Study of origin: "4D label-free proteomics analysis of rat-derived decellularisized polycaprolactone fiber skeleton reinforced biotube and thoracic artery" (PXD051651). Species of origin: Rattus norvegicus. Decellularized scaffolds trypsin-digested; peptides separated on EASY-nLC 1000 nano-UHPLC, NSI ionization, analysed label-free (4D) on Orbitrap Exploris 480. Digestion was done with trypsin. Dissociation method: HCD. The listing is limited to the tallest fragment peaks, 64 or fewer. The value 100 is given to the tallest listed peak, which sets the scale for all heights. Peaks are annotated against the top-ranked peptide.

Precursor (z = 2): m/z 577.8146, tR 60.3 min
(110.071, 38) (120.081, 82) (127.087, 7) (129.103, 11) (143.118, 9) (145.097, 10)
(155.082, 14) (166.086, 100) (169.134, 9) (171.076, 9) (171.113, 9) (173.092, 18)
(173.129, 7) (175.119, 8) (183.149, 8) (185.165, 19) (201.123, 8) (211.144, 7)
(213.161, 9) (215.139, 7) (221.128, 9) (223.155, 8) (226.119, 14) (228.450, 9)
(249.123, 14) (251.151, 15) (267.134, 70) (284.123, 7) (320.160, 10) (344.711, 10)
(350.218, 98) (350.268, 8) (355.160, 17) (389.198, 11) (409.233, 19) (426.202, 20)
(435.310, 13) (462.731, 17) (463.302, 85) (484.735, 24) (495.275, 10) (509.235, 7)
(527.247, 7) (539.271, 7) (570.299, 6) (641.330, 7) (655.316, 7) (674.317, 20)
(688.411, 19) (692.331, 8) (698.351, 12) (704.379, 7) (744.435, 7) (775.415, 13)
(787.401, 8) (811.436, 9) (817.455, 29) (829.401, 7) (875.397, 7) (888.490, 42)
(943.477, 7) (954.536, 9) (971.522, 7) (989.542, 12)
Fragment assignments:
166.086: y1 +F
267.134: y2 +T
692.331: y6
213.161: b2 +VL
350.218: b3 +H
463.302: b4 +I
688.411: b6 +PQ
344.711: b6^2+
817.455: b7 +E
409.233: b7^2+
888.490: b8 +A
989.542: b9 +T
495.275: b9^2+
249.123: y2-H2O
320.160: y3-H2O
674.317: y6-H2O
787.401: y7-H2O
462.731: y8-H2O^2+
971.522: b9-H2O
185.165: a2
435.310: a4
145.097: int. AT-CO
155.082: int. AT-H2O
173.092: int. AT
183.149: int. IP-CO
211.144: int. IP
223.155: int. LH-CO
226.119: int. PQ
251.151: int. LH
355.160: int. PQE
527.247: int. PQEAT
110.071: imm(H)
120.081: imm(F)
Candidate: VLHIPQEATF
Confidence: firm
Mods: none | Molecular formula: C54H83N13O15 | Calculated mass: 1153.6132 Da | Explained intensity: 75% | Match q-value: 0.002 | Measured neutral mass: 1153.615 Da | Order not shown by the fragments: V1-L2, P5-Q6